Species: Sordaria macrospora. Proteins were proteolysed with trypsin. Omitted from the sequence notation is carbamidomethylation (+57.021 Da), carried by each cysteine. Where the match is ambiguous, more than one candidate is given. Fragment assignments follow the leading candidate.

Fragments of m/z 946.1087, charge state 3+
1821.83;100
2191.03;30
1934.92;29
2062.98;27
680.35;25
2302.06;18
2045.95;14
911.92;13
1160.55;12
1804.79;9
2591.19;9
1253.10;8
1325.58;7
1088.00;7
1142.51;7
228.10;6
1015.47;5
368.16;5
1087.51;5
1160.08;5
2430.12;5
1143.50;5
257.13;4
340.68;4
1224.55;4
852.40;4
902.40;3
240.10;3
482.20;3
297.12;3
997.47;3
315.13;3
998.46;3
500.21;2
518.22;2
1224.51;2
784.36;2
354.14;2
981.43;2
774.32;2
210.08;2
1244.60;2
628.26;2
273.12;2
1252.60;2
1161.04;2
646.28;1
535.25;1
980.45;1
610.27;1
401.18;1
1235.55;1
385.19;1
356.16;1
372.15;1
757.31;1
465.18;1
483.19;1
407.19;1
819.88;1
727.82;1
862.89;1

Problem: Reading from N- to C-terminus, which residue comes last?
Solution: R = arginine.

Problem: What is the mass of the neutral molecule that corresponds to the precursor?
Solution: With 1.00728 as the proton mass, (m/z − 1.00728) × 3 = 2835.304 Da.

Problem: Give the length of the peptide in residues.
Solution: 27 residues in total.

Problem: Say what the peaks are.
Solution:
b(3)-H2O: 228.10
int. QQ: 257.13
int. SGQ: 273.12
b(4)-H2O: 315.13
y(5)^2: 340.68
b(5)-H2O: 372.15
int. SGQQ: 401.18
b(6)-H2O: 500.21
b(6): 518.22
b(7)-H2O: 628.26
b(7): 646.28
y(5): 680.35
b(8)-NH3: 757.31
b(8): 774.32
y(7): 852.40
y(16)^2: 862.89
b(9): 902.40
y(8): 981.43
b(10)-H2O: 997.47
b(10)-NH3: 998.46
b(10): 1015.47
y(20)-NH3^2: 1087.51
y(11): 1224.51
y(23)^2: 1252.60
y(12): 1325.58
y(17)-NH3: 1804.79
y(17): 1821.83
y(18): 1934.92
y(19)-NH3: 2045.95
y(19): 2062.98
y(20): 2191.03
b(23)-H2O: 2302.06
y(22)-NH3: 2430.12
y(24): 2591.19

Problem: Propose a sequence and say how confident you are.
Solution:
1. GSTSGQQQQIPSALQTGGEEGDYGRER, probability 99%

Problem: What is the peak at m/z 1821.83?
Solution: The ion y(17) accounts for m/z 1821.83: the last 17 residues (PSALQTGGEEGDYGRER), charge 1+.

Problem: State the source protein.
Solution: Pyridoxamine 5'-phosphate oxidase N-terminal domain-containing protein (SMACR_01281, A0A8S8ZZQ0), residues 183 to 209.

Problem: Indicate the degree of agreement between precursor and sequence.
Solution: Theoretical m/z 946.1079; mass error +0.8 ppm.

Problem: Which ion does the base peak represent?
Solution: The signal at m/z 1821.83 corresponds to y(17), namely the last 17 residues (PSALQTGGEEGDYGRER), charge 1+.